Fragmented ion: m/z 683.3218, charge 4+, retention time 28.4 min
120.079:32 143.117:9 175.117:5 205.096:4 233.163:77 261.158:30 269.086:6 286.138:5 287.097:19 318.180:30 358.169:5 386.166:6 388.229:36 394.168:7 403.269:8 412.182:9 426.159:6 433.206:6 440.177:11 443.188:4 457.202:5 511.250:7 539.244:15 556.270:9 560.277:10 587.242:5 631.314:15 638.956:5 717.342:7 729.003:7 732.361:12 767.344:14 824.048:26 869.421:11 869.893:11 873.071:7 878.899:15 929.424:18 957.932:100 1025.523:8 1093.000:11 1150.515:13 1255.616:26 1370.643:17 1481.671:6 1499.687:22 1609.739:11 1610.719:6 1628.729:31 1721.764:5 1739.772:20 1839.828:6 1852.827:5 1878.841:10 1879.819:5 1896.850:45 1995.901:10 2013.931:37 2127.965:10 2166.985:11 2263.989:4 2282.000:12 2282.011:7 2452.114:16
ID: LFGLDGNVGTQEEDTERHTAGDVNR [99%]
Mods: none
Bond coverage: 21 of 24
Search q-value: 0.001
Order not shown by the fragments: T15-E16, G21-D22, V23-N24
What each peak is:
120.079,Imm-F
175.117,y1
205.096,internal FG
233.163,a2
261.158,b2
286.138,internal GLD
287.097,internal DGN
318.180,b3
358.169,y7-NH3^2
386.166,internal DGNV
388.229,y3
433.206,internal FGLD
560.277,y5
631.314,y6
638.956,y17^3
729.003,y20^3
732.361,y7
767.344,y21^3
824.048,y23^3
869.421,y8
869.893,y15-H2O^2
873.071,y24^3
878.899,y15^2
929.424,y16^2
957.932,y17^2
1025.523,y9
1093.000,y20^2
1150.515,y21^2
1255.616,y11
1370.643,y12
1481.671,y13-H2O
1499.687,y13
1610.719,y14-H2O
1628.729,y14
1739.772,y15-NH3
1839.828,y16-H2O
1896.850,y17-H2O
1995.901,y18-H2O
2013.931,y18
2127.965,y19
2166.985,y20-H2O
2282.000,y21-H2O
2452.114,y23-H2O

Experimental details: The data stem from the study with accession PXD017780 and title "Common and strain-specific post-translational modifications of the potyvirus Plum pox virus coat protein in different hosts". Conditions of this sample: material: purified virions; extract: phosphopeptide enrichment (IMAC). The proteins underwent trypsin digestion. Instrument | TripleTOF 5600.